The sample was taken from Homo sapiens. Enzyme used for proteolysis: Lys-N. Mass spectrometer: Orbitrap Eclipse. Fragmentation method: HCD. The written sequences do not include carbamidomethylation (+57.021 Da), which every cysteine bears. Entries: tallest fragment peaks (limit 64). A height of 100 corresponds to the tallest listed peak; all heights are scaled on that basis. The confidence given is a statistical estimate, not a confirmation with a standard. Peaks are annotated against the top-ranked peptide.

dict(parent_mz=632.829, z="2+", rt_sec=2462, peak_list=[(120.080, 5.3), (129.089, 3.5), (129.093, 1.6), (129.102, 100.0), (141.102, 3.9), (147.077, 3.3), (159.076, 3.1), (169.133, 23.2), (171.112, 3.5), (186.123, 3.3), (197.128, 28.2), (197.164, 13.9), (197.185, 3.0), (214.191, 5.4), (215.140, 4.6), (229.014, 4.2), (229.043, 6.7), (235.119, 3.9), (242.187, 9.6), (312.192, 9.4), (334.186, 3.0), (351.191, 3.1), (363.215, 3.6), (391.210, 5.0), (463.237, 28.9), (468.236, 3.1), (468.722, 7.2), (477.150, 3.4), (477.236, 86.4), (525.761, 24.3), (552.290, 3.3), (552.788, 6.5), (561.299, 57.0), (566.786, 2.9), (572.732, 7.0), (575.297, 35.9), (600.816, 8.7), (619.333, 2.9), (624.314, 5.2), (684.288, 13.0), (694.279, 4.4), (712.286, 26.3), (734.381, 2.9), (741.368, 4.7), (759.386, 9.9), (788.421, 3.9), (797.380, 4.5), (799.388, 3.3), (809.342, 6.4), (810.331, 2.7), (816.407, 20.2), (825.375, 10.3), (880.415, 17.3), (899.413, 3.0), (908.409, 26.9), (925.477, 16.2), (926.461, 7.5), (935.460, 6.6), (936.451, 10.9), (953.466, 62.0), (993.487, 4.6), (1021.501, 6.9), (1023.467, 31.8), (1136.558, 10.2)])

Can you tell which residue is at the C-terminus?
That is proline (P).

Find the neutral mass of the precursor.
1263.643 Da, the result of (m/z minus 1.00728) times 2.

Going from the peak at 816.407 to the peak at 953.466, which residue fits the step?
Gap 137.059: histidine (H), residue mass 137.059.

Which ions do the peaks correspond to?
477.236 [b(9)++]; 953.466 [b(9)+]; 575.297 [b(11)++]; 1023.467 [y(10)+]; 197.128 [y(2)-H2O+]; 525.761 [b(10)++]; 816.407 [b(8)+]; 925.477 [a(9)+]; 936.451 [y(9)+]; 1136.558 [y(11)+]; 759.386 [b(7)+]; 242.187 [b(2)+]; 312.192 [y(3)+]; 468.722 [y(9)++]; 935.460 [b(9)-H2O+]; 214.191 [a(2)+]; 624.314 [precursor-NH3++]; 391.210 [int. GHPV]; 741.368 [b(7)-H2O+]; 215.140 [y(2)+]; 235.119 [int. HP]; 799.388 [b(8)-NH3+]; 468.236 [b(9)-H2O++]; 334.186 [int. HPV]; 566.786 [b(11)-NH3++]; 734.381 [y(7)+]

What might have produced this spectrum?
KISSDLDGHPVP
Confidence: 0.99

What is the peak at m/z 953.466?
The peak at m/z 953.466 comes from b(9)+, that is, the first 9 residues (KISSDLDGH), charge 1+.

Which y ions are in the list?
y2, y3, y7, y9, y10 and y11.

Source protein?
Transketolase (TKT, P29401), residues 102 to 113.